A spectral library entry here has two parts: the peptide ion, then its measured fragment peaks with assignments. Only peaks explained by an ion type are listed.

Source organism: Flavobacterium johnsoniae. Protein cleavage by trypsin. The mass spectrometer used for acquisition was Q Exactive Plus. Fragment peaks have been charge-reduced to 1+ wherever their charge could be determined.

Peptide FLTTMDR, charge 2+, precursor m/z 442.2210
74.061	2	T immonium
86.097	61	L/I immonium
120.081	84	F immonium
175.119	4	y1
233.165	100	a2
261.157	39	b2
312.145	4	y5^2
344.193	2	b3-H2O
362.204	28	b3
463.251	21	b4
605.270	3	y5-H2O
606.257	14	y5-NH3
623.282	83	y5
736.367	12	y6
Chance of being right: 90%